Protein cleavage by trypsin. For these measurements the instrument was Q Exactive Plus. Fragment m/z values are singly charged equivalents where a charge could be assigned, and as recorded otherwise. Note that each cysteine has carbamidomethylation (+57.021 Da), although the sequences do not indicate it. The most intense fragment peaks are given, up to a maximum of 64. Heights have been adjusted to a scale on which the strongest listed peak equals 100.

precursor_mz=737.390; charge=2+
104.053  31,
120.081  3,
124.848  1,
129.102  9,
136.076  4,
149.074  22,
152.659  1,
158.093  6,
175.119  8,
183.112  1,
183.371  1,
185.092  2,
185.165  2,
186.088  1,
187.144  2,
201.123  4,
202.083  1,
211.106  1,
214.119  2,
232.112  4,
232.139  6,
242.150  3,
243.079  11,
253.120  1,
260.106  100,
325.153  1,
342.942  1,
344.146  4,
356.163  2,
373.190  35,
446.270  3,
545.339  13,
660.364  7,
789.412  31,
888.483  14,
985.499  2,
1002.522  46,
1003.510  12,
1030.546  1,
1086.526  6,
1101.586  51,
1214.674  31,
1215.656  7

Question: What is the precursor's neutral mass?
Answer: 1472.765 Da, which is the difference m/z − 1.00728 multiplied by 2.

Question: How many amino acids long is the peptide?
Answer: The peptide is 13 residues long.

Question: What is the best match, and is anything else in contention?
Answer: MQIVNVEDVTLGR (99%)

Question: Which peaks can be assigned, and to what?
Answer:
y1	175.119
y2	232.139
y4	446.270
y5	545.339
y6	660.364
y7	789.412
y8	888.483
y9	1002.522
y10	1101.586
y11	1214.674
b2	260.106
b3	373.190
y1-17	158.093
y9-17	985.499
b2-17	243.079
b3-17	356.163
a2	232.112
internal-VT-18	183.112
internal-VT	201.123
internal-VN	214.119
internal-QI	242.150
internal-VED	344.146
imm(M)	104.053

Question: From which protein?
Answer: Cupin domain-containing protein (NVIE_001790, A0A060HMG3), residues 23 to 35.

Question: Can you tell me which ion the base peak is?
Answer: m/z 260.106 is assigned as b2, that is, the first 2 residues (MQ), charge 1+.